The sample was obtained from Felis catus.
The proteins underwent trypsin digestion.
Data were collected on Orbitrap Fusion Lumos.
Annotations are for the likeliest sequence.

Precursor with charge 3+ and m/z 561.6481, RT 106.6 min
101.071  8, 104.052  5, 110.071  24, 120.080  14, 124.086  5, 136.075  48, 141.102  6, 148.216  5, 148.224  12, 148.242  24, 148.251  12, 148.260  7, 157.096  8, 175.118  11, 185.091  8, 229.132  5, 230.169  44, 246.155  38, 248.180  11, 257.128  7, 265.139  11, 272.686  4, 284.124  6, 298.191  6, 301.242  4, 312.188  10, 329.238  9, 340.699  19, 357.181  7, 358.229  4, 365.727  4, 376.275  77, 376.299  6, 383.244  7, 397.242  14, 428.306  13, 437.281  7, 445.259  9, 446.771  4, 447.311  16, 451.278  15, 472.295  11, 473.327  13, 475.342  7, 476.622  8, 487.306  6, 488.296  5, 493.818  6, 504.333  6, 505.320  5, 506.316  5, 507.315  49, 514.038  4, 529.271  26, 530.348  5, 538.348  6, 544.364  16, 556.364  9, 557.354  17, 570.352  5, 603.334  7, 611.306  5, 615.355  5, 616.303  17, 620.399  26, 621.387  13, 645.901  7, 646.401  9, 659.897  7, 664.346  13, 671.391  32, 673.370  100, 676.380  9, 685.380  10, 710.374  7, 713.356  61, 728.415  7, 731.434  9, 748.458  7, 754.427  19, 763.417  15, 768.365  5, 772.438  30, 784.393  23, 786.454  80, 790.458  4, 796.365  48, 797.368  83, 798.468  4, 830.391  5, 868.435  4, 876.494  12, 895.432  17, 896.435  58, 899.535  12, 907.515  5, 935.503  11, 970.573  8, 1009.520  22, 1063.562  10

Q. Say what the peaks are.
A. 175.118 y1 | 246.155 y2 | 529.271 y5 | 265.139 y5(2+) | 616.303 y6 | 713.356 y7 | 357.181 y7(2+) | 784.393 y8 | 445.259 b2 | 673.370 b4 | 786.454 b5 | 899.535 b6 | 970.573 b7 | 530.348 a3 | 284.124 PAD internal | 230.169 tag ion

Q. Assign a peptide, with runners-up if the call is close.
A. [+229.1629]-NTLDLIAPSPADAR
Match confidence: 99%

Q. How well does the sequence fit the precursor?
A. A theoretical m/z of 561.6473 puts the error at +1.4 ppm.

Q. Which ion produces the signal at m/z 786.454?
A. At m/z 786.454 the ion is b5, which denotes the first 5 residues (NTLDL), charge 1+.